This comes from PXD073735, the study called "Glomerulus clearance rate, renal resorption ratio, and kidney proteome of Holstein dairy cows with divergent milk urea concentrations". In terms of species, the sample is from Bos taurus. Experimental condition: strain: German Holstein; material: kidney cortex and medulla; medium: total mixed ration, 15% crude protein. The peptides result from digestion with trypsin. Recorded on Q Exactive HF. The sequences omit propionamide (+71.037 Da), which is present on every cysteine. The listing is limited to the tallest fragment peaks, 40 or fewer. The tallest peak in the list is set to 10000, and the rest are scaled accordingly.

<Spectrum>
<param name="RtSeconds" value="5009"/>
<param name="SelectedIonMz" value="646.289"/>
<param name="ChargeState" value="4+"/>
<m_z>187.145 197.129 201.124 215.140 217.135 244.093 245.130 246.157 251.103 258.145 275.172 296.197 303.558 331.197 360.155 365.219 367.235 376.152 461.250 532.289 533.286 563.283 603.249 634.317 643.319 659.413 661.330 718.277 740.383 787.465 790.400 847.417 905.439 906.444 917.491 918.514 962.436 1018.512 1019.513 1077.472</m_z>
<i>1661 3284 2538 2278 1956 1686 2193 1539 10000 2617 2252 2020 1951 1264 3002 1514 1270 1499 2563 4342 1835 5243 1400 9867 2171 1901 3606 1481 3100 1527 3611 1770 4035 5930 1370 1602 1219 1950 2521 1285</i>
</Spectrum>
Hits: {"DYPVVSIEDPFDQDDWEAWQK": "high, 90%"}
Calculated mass: 2581.1285 Da | Bond coverage: 8 of 20 | Protein match: Alpha-enolase (ENO1, Q9XSJ4) | Position in protein: 286-306
Peaks accounted for: 251.103 = a2; 258.145 = y2-NH3; 275.172 = y2; 296.197 = int(PVV); 360.155 = int(DPF); 376.152 = b3; 461.250 = y3; 532.289 = y4; 643.319 = b6-H2O; 661.330 = b6; 847.417 = y6; 962.436 = y7; 1077.472 = y8